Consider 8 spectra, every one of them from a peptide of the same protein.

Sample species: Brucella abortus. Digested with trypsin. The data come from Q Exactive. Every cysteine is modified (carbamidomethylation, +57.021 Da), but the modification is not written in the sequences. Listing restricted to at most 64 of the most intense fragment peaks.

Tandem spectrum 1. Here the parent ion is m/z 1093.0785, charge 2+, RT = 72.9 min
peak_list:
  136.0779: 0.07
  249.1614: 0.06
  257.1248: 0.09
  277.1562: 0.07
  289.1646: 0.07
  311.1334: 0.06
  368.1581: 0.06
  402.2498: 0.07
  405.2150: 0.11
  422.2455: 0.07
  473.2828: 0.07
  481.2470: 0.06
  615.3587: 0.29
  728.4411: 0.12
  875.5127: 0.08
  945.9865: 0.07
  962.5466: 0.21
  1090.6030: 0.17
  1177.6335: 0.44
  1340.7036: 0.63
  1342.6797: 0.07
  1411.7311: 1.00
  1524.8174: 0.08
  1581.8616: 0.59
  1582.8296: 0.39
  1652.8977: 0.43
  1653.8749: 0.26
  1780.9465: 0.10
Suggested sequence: YLQQAGIAYSQSFIAAALNR
ID confidence: very high, 99%
Fragment ions:
289.1646 → y(2)
402.2498 → y(3)
473.2828 → y(4)
615.3587 → y(6)
728.4411 → y(7)
875.5127 → y(8)
962.5466 → y(9)
1090.6030 → y(10)
1177.6335 → y(11)
1340.7036 → y(12)
1411.7311 → y(13)
1524.8174 → y(14)
1581.8616 → y(15)
1652.8977 → y(16)
1780.9465 → y(17)
277.1562 → b(2)
405.2150 → b(3)
945.9865 → y(18)-H2O 2+
249.1614 → a(2)
257.1248 → QQ internal
136.0779 → Y immonium

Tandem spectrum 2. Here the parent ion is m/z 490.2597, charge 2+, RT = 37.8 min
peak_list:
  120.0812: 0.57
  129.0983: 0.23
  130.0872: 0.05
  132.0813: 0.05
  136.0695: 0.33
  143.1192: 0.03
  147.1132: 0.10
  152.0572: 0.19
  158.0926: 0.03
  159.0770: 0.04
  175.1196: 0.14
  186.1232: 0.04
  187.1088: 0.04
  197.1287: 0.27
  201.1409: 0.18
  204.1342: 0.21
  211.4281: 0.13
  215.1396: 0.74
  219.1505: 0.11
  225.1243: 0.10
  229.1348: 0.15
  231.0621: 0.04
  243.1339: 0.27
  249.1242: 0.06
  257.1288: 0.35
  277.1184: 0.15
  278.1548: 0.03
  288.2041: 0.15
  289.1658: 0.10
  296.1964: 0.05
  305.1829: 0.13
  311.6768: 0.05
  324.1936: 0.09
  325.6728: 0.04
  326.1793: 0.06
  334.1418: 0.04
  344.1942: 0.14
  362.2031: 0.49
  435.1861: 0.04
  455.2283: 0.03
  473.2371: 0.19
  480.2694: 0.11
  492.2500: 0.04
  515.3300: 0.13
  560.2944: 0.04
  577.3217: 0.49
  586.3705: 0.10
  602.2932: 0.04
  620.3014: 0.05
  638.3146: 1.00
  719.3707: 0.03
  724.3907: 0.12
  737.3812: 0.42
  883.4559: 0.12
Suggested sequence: ELVFEGTGK
ID confidence: very high, 99%
Fragment ions:
147.1132 → y(1)
204.1342 → y(2)
305.1829 → y(3)
362.2031 → y(4)
638.3146 → y(6)
737.3812 → y(7)
243.1339 → b(2)
130.0872 → y(1)-NH3
186.1232 → y(2)-H2O
187.1088 → y(2)-NH3
344.1942 → y(4)-H2O
473.2371 → y(5)-H2O
620.3014 → y(6)-H2O
719.3707 → y(7)-H2O
225.1243 → b(2)-H2O
324.1936 → b(3)-H2O
215.1396 → a(2)
159.0770 → GT internal
249.1242 → FE-CO internal
277.1184 → FE internal
334.1418 → FEG internal
435.1861 → FEGT internal
120.0812 → F immonium

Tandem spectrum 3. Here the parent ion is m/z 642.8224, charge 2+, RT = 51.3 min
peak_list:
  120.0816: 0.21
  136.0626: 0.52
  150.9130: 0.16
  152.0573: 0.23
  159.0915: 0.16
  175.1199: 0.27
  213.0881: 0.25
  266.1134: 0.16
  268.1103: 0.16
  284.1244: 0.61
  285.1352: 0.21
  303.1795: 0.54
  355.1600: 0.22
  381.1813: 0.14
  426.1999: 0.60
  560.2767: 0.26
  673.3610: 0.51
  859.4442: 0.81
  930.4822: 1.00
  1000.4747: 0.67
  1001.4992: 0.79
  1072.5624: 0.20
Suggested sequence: DPAAAWLAADGAR
ID confidence: very high, 99%
Fragment ions:
175.1199 → y(1)
303.1795 → y(3)
560.2767 → y(6)
673.3610 → y(7)
859.4442 → y(8)
930.4822 → y(9)
1001.4992 → y(10)
1072.5624 → y(11)
213.0881 → b(2)
284.1244 → b(3)
355.1600 → b(4)
426.1999 → b(5)
266.1134 → b(3)-H2O
159.0915 → W immonium

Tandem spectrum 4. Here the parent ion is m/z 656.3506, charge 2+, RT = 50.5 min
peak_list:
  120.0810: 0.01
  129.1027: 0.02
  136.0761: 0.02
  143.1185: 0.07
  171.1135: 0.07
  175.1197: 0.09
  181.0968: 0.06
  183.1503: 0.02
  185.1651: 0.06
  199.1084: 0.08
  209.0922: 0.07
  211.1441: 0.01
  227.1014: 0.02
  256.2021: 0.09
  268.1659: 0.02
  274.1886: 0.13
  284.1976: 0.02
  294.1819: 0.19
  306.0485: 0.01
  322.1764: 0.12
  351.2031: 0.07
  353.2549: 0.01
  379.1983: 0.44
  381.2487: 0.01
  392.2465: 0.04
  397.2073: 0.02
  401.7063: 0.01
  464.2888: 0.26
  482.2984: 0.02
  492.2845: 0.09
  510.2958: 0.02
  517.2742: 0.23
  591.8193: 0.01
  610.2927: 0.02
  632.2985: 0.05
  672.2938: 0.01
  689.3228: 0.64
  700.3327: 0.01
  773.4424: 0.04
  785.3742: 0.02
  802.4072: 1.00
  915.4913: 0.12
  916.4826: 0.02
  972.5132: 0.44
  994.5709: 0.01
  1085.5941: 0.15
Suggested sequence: EPLGILGDNEVR
ID confidence: very high, 99%
Fragment ions:
175.1197 → y(1)
274.1886 → y(2)
517.2742 → y(4)
632.2985 → y(5)
689.3228 → y(6)
802.4072 → y(7)
401.7063 → y(7) 2+
915.4913 → y(8)
972.5132 → y(9)
1085.5941 → y(10)
591.8193 → y(11) 2+
227.1014 → b(2)
397.2073 → b(4)
510.2958 → b(5)
672.2938 → y(6)-NH3
785.3742 → y(7)-NH3
209.0922 → b(2)-H2O
322.1764 → b(3)-H2O
379.1983 → b(4)-H2O
492.2845 → b(5)-H2O
199.1084 → a(2)
482.2984 → a(5)
143.1185 → LG-CO internal
171.1135 → LG internal
183.1503 → PL-CO internal
211.1441 → PL internal
268.1659 → PLG internal
284.1976 → LGI internal
381.2487 → PLGI internal

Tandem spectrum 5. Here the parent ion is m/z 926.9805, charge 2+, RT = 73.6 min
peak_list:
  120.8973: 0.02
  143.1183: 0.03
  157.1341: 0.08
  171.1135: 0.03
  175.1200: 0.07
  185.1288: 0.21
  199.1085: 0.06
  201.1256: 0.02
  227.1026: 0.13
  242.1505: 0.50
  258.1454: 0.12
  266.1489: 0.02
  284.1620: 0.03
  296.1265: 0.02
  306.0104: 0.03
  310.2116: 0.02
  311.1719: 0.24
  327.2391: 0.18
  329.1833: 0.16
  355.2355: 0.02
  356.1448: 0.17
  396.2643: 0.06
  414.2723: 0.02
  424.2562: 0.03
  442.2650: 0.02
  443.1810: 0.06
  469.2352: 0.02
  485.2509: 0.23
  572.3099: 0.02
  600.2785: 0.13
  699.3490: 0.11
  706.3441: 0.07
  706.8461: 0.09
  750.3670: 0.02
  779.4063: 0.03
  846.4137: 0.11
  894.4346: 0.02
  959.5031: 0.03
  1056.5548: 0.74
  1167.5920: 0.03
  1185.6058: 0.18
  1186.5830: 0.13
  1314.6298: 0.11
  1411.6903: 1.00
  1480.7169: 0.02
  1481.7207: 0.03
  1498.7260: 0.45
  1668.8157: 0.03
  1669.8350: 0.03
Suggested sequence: IAGLSPEEPLFVDFYR
ID confidence: very high, 99%
Fragment ions:
175.1200 → y(1)
485.2509 → y(3)
600.2785 → y(4)
699.3490 → y(5)
846.4137 → y(6)
959.5031 → y(7)
1056.5548 → y(8)
1185.6058 → y(9)
1314.6298 → y(10)
1411.6903 → y(11)
706.3441 → y(11) 2+
1498.7260 → y(12)
1668.8157 → y(14)
185.1288 → b(2)
242.1505 → b(3)
355.2355 → b(4)
442.2650 → b(5)
1167.5920 → y(9)-H2O
1480.7169 → y(12)-H2O
424.2562 → b(5)-H2O
779.4063 → b(8)-H2O
157.1341 → a(2)
327.2391 → a(4)
414.2723 → a(5)
143.1183 → GL-CO internal
171.1135 → GL internal
199.1085 → PE-CO internal
201.1256 → LS internal
227.1026 → PE internal
258.1454 → GLS internal
329.1833 → AGLS internal
356.1448 → PEE internal
443.1810 → SPEE internal
572.3099 → PLFVD internal
706.8461 → y(11) 2+ 13C
1481.7207 → y(12)-H2O 13C

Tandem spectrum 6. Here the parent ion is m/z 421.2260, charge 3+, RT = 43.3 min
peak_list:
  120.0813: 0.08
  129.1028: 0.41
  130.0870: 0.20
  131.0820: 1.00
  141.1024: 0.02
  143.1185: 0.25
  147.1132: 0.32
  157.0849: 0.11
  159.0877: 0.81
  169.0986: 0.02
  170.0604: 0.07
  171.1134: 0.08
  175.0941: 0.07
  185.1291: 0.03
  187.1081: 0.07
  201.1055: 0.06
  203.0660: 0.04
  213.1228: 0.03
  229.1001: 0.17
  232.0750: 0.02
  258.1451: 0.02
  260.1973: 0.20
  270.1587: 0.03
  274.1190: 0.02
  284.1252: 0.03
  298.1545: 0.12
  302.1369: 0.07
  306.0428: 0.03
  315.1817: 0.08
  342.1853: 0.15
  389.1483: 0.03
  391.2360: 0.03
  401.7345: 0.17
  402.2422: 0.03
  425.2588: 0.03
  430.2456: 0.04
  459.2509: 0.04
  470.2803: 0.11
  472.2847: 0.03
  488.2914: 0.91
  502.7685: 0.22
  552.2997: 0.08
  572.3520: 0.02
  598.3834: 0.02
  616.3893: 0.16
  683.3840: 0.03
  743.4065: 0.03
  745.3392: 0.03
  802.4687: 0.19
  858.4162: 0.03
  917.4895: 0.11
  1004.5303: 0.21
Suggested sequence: SAVSDWKPMLK
ID confidence: very high, 99%
Fragment ions:
147.1132 → y(1)
260.1973 → y(2)
391.2360 → y(3)
488.2914 → y(4)
616.3893 → y(5)
802.4687 → y(6)
401.7345 → y(6) 2+
917.4895 → y(7)
459.2509 → y(7) 2+
1004.5303 → y(8)
502.7685 → y(8) 2+
552.2997 → y(9) 2+
258.1451 → b(3)
129.1028 → y(1)-H2O
130.0870 → y(1)-NH3
470.2803 → y(4)-H2O
131.0820 → a(2)
143.1185 → AV-CO internal
169.0986 → VS-H2O internal
171.1134 → AV internal
187.1081 → VS internal
201.1055 → PM-CO internal
203.0660 → SD internal
229.1001 → PM internal
284.1252 → VSD-H2O internal
302.1369 → VSD internal
315.1817 → WK internal
342.1853 → PML internal
389.1483 → SDW internal

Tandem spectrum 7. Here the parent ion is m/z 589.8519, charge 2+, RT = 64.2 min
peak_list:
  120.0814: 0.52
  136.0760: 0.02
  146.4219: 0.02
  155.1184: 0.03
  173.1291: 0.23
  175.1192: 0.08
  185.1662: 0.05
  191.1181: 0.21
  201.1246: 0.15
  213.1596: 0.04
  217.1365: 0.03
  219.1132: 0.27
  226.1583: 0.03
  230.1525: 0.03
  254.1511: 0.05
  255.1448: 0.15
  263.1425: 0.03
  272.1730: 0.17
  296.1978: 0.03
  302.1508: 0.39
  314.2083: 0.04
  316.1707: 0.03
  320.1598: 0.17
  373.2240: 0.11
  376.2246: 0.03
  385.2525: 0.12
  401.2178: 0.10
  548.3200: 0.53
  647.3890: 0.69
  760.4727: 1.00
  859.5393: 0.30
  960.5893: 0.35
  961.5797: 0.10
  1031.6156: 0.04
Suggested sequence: FATVLVYIPR
ID confidence: very high, 99%
Fragment ions:
175.1192 → y(1)
272.1730 → y(2)
385.2525 → y(3)
548.3200 → y(4)
647.3890 → y(5)
760.4727 → y(6)
859.5393 → y(7)
960.5893 → y(8)
219.1132 → b(2)
320.1598 → b(3)
255.1448 → y(2)-NH3
302.1508 → b(3)-H2O
401.2178 → b(4)-H2O
191.1181 → a(2)
173.1291 → TV-CO internal
185.1662 → VL-CO internal
201.1246 → TV internal
213.1596 → VL internal
296.1978 → TVL-H2O internal
314.2083 → TVL internal
376.2246 → LVY internal
120.0814 → F immonium
136.0760 → Y immonium

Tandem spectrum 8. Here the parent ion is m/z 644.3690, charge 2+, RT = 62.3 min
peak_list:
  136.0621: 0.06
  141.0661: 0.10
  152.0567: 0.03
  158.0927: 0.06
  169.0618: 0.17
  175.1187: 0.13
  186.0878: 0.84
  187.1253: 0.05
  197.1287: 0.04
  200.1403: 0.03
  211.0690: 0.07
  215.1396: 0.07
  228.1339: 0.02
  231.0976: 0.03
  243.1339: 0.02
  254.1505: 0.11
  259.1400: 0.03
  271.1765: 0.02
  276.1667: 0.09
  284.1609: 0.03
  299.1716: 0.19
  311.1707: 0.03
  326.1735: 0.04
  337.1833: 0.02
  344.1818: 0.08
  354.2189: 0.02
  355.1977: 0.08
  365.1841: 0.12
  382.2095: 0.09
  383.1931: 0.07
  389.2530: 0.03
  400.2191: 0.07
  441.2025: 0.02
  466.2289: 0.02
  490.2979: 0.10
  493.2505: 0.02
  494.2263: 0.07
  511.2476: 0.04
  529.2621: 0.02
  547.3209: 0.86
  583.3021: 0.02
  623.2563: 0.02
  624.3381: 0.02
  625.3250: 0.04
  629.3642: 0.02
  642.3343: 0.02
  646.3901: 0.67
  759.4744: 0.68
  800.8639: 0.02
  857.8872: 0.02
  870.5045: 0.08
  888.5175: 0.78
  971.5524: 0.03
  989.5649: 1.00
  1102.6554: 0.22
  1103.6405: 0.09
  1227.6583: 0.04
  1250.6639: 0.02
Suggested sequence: ANLTELVGTITR
ID confidence: very high, 99%
Fragment ions:
175.1187 → y(1)
276.1667 → y(2)
389.2530 → y(3)
490.2979 → y(4)
547.3209 → y(5)
646.3901 → y(6)
759.4744 → y(7)
888.5175 → y(8)
989.5649 → y(9)
1102.6554 → y(10)
186.0878 → b(2)
299.1716 → b(3)
400.2191 → b(4)
529.2621 → b(5)
259.1400 → y(2)-NH3
629.3642 → y(6)-NH3
870.5045 → y(8)-H2O
971.5524 → y(9)-H2O
169.0618 → b(2)-NH3
382.2095 → b(4)-H2O
383.1931 → b(4)-NH3
511.2476 → b(5)-H2O
624.3381 → b(6)-H2O
625.3250 → b(6)-NH3
158.0927 → a(2)
271.1765 → a(3)
197.1287 → LT-H2O internal
200.1403 → NL-CO internal
215.1396 → LT internal
228.1339 → NL internal
231.0976 → TE internal
243.1339 → EL internal
326.1735 → LTE-H2O internal
344.1818 → LTE internal

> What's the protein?
Uncharacterized protein (BruAb1_1798, Q57B70).